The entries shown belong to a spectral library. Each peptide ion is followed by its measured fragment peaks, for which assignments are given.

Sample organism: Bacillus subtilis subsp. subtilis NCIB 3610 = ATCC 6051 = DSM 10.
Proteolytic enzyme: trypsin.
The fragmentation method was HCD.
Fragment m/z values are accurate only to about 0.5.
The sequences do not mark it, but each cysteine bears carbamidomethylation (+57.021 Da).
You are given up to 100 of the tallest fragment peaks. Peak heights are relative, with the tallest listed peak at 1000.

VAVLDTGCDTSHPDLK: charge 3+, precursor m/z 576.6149
m/z=201.0; ab=175
m/z=204.1; ab=210
m/z=212.1; ab=192
m/z=213.0; ab=214
m/z=217.1; ab=127
m/z=221.2; ab=865
m/z=225.2; ab=277
m/z=226.2; ab=129
m/z=228.0; ab=189
m/z=230.0; ab=269
m/z=232.1; ab=448
m/z=233.1; ab=326
m/z=239.1; ab=128
m/z=240.1; ab=327
m/z=241.1; ab=134
m/z=242.1; ab=147; ann=a_3 or y_2-H2O
m/z=246.1; ab=134
m/z=247.0; ab=131
m/z=248.2; ab=129
m/z=249.1; ab=516
m/z=256.1; ab=133
m/z=257.8; ab=171
m/z=260.2; ab=699; ann=y_2
m/z=261.2; ab=157
m/z=270.1; ab=474; ann=b_3
m/z=271.1; ab=129
m/z=279.1; ab=129
m/z=284.1; ab=153
m/z=285.0; ab=163
m/z=288.2; ab=184
m/z=299.1; ab=223
m/z=300.2; ab=130
m/z=302.1; ab=261
m/z=315.0; ab=123
m/z=317.2; ab=228
m/z=320.3; ab=142
m/z=327.1; ab=126
m/z=329.0; ab=244
m/z=330.2; ab=144
m/z=332.0; ab=141
m/z=345.1; ab=140
m/z=347.1; ab=348
m/z=348.2; ab=313
m/z=355.1; ab=163
m/z=359.1; ab=127
m/z=361.1; ab=178
m/z=365.1; ab=191
m/z=372.1; ab=147
m/z=375.2; ab=143; ann=y_3
m/z=386.1; ab=139
m/z=390.0; ab=237
m/z=407.6; ab=127
m/z=413.0; ab=157
m/z=426.3; ab=129
m/z=443.1; ab=127
m/z=447.1; ab=206
m/z=449.0; ab=223
m/z=472.2; ab=1000; ann=y_4
m/z=473.1; ab=198; ann=y_4+i
m/z=489.1; ab=151
m/z=504.2; ab=162
m/z=519.0; ab=150
m/z=520.0; ab=200
m/z=527.2; ab=123
m/z=533.2; ab=146
m/z=534.5; ab=230
m/z=537.1; ab=186
m/z=541.0; ab=132
m/z=558.1; ab=314
m/z=559.1; ab=561
m/z=565.3; ab=162; ann=y_10^2
m/z=567.5; ab=122
m/z=568.3; ab=204
m/z=584.3; ab=141
m/z=592.4; ab=355
m/z=598.0; ab=125
m/z=606.7; ab=259
m/z=607.3; ab=162
m/z=609.0; ab=209
m/z=619.2; ab=250
m/z=621.1; ab=180
m/z=649.1; ab=138
m/z=655.2; ab=152
m/z=664.1; ab=551
m/z=665.0; ab=274
m/z=721.0; ab=708
m/z=730.3; ab=122
m/z=732.2; ab=191
m/z=738.1; ab=162
m/z=744.3; ab=134
m/z=764.2; ab=216
m/z=770.2; ab=249
m/z=797.3; ab=168; ann=y_7
m/z=833.3; ab=180
m/z=834.1; ab=148
m/z=904.4; ab=441
m/z=912.3; ab=188; ann=y_8
m/z=923.4; ab=159
m/z=1072.4; ab=142; ann=y_9
m/z=1129.4; ab=157; ann=y_10
Conf.: 0.99

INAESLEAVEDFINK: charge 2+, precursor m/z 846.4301
m/z=201.1; ab=191
m/z=211.1; ab=245; ann=b_2-NH3
m/z=213.2; ab=118
m/z=217.2; ab=237
m/z=226.2; ab=223
m/z=227.2; ab=185
m/z=228.2; ab=1000; ann=b_2
m/z=229.2; ab=188
m/z=243.1; ab=181; ann=y_2-H2O
m/z=244.2; ab=171
m/z=245.1; ab=364
m/z=246.0; ab=135
m/z=254.2; ab=128
m/z=257.1; ab=129
m/z=258.1; ab=221
m/z=259.2; ab=216
m/z=261.1; ab=497; ann=y_2
m/z=262.2; ab=135
m/z=270.1; ab=144
m/z=284.2; ab=164
m/z=288.1; ab=149
m/z=296.1; ab=118
m/z=298.1; ab=123
m/z=299.2; ab=534; ann=b_3
m/z=300.2; ab=156
m/z=312.2; ab=196
m/z=314.1; ab=121
m/z=315.1; ab=249
m/z=316.1; ab=138
m/z=330.0; ab=118
m/z=342.2; ab=138
m/z=355.1; ab=220
m/z=357.1; ab=138
m/z=358.1; ab=203
m/z=359.1; ab=137
m/z=367.2; ab=122
m/z=373.1; ab=142
m/z=374.1; ab=476; ann=y_3
m/z=375.2; ab=183
m/z=383.2; ab=320
m/z=384.1; ab=170
m/z=385.1; ab=131
m/z=387.1; ab=122
m/z=392.2; ab=136
m/z=393.2; ab=136
m/z=401.2; ab=253
m/z=402.2; ab=118
m/z=411.2; ab=177; ann=b_4-NH3
m/z=413.2; ab=190
m/z=415.2; ab=188
m/z=428.2; ab=161; ann=b_4
m/z=435.2; ab=132
m/z=441.2; ab=165
m/z=443.3; ab=121
m/z=445.2; ab=153
m/z=455.2; ab=151
m/z=459.2; ab=141
m/z=470.1; ab=195
m/z=471.1; ab=154
m/z=482.2; ab=121
m/z=484.2; ab=120
m/z=487.1; ab=119
m/z=497.2; ab=205; ann=b_5-H2O
m/z=498.2; ab=206; ann=b_5-NH3
m/z=500.2; ab=160
m/z=506.1; ab=203
m/z=512.1; ab=116
m/z=515.3; ab=143; ann=b_5
m/z=516.1; ab=241
m/z=517.1; ab=144
m/z=521.2; ab=236; ann=y_4
m/z=526.1; ab=147
m/z=530.3; ab=120
m/z=544.3; ab=140
m/z=567.2; ab=296
m/z=591.2; ab=115
m/z=611.2; ab=116; ann=b_6-NH3
m/z=615.2; ab=122
m/z=636.2; ab=331; ann=y_5
m/z=680.2; ab=213
m/z=691.2; ab=120
m/z=706.2; ab=249
m/z=707.2; ab=304
m/z=728.9; ab=129
m/z=765.4; ab=450; ann=y_6
m/z=819.1; ab=190
m/z=820.3; ab=320
m/z=828.3; ab=244; ann=b_8
m/z=864.4; ab=327; ann=y_7
m/z=932.3; ab=167
m/z=933.4; ab=187
m/z=935.4; ab=461; ann=y_8
m/z=1020.5; ab=223
m/z=1064.5; ab=487; ann=y_9
m/z=1076.4; ab=515
m/z=1077.5; ab=728
m/z=1078.5; ab=174
m/z=1175.5; ab=128
m/z=1176.6; ab=533
m/z=1177.5; ab=394
Conf.: 0.99

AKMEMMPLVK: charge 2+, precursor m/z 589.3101
m/z=200.3; ab=209
m/z=201.1; ab=179
m/z=209.2; ab=113
m/z=211.1; ab=336
m/z=215.1; ab=129
m/z=216.1; ab=112
m/z=225.2; ab=158
m/z=226.1; ab=148
m/z=227.1; ab=314
m/z=228.1; ab=231
m/z=229.2; ab=132
m/z=233.1; ab=121
m/z=235.0; ab=102
m/z=244.2; ab=256
m/z=246.3; ab=491; ann=y_2
m/z=250.1; ab=206
m/z=255.2; ab=135
m/z=258.2; ab=110
m/z=260.2; ab=137
m/z=261.1; ab=329
m/z=272.1; ab=128
m/z=278.1; ab=127
m/z=285.1; ab=130
m/z=286.1; ab=124
m/z=288.1; ab=266
m/z=297.2; ab=119
m/z=302.1; ab=108
m/z=303.2; ab=207
m/z=310.2; ab=283
m/z=311.2; ab=104
m/z=312.2; ab=118
m/z=313.2; ab=210
m/z=314.3; ab=130
m/z=317.1; ab=230
m/z=328.2; ab=122
m/z=329.1; ab=107
m/z=330.2; ab=379
m/z=331.2; ab=340
m/z=341.3; ab=232
m/z=342.2; ab=147
m/z=343.1; ab=110
m/z=346.2; ab=106
m/z=359.2; ab=106; ann=y_3
m/z=361.2; ab=107
m/z=374.1; ab=113
m/z=389.2; ab=132
m/z=391.3; ab=110
m/z=392.1; ab=381
m/z=398.2; ab=304
m/z=407.1; ab=113
m/z=408.1; ab=148
m/z=414.3; ab=140
m/z=415.2; ab=334
m/z=417.2; ab=155
m/z=426.1; ab=268
m/z=431.1; ab=165
m/z=441.2; ab=168
m/z=442.2; ab=120
m/z=443.3; ab=229
m/z=444.8; ab=156
m/z=447.3; ab=120
m/z=456.2; ab=1000; ann=y_4
m/z=457.2; ab=255; ann=y_4+i
m/z=459.1; ab=142
m/z=460.2; ab=168; ann=b_4
m/z=476.8; ab=222
m/z=488.2; ab=144
m/z=489.2; ab=460
m/z=496.0; ab=113
m/z=523.2; ab=115
m/z=525.3; ab=137
m/z=526.1; ab=127
m/z=533.3; ab=109
m/z=544.2; ab=116
m/z=545.2; ab=180
m/z=553.8; ab=182
m/z=570.2; ab=112; ann=y_5-NH3
m/z=571.2; ab=371
m/z=572.2; ab=455
m/z=575.2; ab=122
m/z=587.3; ab=438; ann=y_5
m/z=602.1; ab=112
m/z=604.2; ab=234
m/z=651.2; ab=106
m/z=673.3; ab=129
m/z=675.3; ab=375
m/z=701.2; ab=101
m/z=718.3; ab=291; ann=y_6
m/z=719.3; ab=138; ann=y_6+i
m/z=722.2; ab=187; ann=b_6
m/z=752.3; ab=110
m/z=772.3; ab=102
m/z=838.3; ab=372
m/z=847.3; ab=472; ann=y_7
m/z=848.3; ab=162; ann=y_7+i
m/z=932.2; ab=107
m/z=935.4; ab=260
m/z=952.5; ab=769
m/z=978.4; ab=947; ann=y_8
m/z=979.5; ab=485; ann=y_8+i
Conf.: 0.99

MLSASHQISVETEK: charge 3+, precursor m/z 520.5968
m/z=201.1; ab=74
m/z=203.1; ab=78
m/z=209.1; ab=117
m/z=217.1; ab=1000; ann=a_2
m/z=218.1; ab=168
m/z=225.2; ab=97
m/z=227.1; ab=122; ann=b_2-H2O
m/z=230.2; ab=268
m/z=231.2; ab=382
m/z=234.1; ab=63
m/z=244.2; ab=151
m/z=245.1; ab=183; ann=b_2
m/z=246.2; ab=61
m/z=248.2; ab=367
m/z=249.1; ab=67
m/z=258.1; ab=333
m/z=259.0; ab=84
m/z=266.1; ab=71
m/z=276.1; ab=162; ann=y_2
m/z=294.1; ab=74
m/z=320.8; ab=67
m/z=346.1; ab=70
m/z=353.2; ab=114
m/z=355.2; ab=92
m/z=356.1; ab=199
m/z=359.2; ab=123; ann=y_3-H2O
m/z=365.1; ab=144
m/z=374.2; ab=75
m/z=374.9; ab=57
m/z=377.2; ab=144; ann=y_3
m/z=382.9; ab=65
m/z=383.6; ab=668
m/z=392.1; ab=70
m/z=400.1; ab=80
m/z=411.2; ab=121
m/z=412.2; ab=77
m/z=421.5; ab=58
m/z=423.2; ab=60
m/z=424.3; ab=64
m/z=438.2; ab=80
m/z=452.9; ab=65
m/z=454.0; ab=64
m/z=456.2; ab=247
m/z=457.2; ab=64
m/z=458.8; ab=63
m/z=463.9; ab=82
m/z=466.1; ab=62
m/z=470.2; ab=107
m/z=476.3; ab=60
m/z=477.3; ab=83
m/z=484.4; ab=75
m/z=485.6; ab=79
m/z=488.1; ab=65
m/z=488.8; ab=109
m/z=491.2; ab=95
m/z=493.0; ab=73
m/z=498.6; ab=68
m/z=502.4; ab=179
m/z=503.3; ab=110
m/z=504.4; ab=62
m/z=506.2; ab=119; ann=y_4
m/z=511.2; ab=195
m/z=512.2; ab=546
m/z=515.1; ab=65
m/z=523.1; ab=68
m/z=536.1; ab=203; ann=y_9^2
m/z=540.1; ab=95
m/z=548.1; ab=68
m/z=570.7; ab=68
m/z=579.2; ab=175; ann=y_10^2
m/z=580.2; ab=59
m/z=584.9; ab=71
m/z=606.1; ab=70
m/z=610.3; ab=61
m/z=614.5; ab=73
m/z=624.2; ab=121
m/z=625.3; ab=77
m/z=649.2; ab=59
m/z=650.0; ab=97
m/z=658.5; ab=688; ann=y_12^2
m/z=666.4; ab=65
m/z=669.2; ab=127
m/z=692.2; ab=184; ann=y_6
m/z=693.2; ab=60; ann=y_6+i
m/z=706.0; ab=104
m/z=715.1; ab=241; ann=y_13^2
m/z=748.2; ab=97
m/z=766.2; ab=797
m/z=767.2; ab=58
m/z=768.1; ab=99
m/z=769.3; ab=58
m/z=805.3; ab=187; ann=y_7
m/z=806.4; ab=78; ann=y_7+i
m/z=822.2; ab=74
m/z=855.2; ab=92
m/z=912.5; ab=61
m/z=916.4; ab=60
m/z=933.5; ab=210; ann=y_8
m/z=942.4; ab=122
m/z=943.4; ab=96
Conf.: 0.99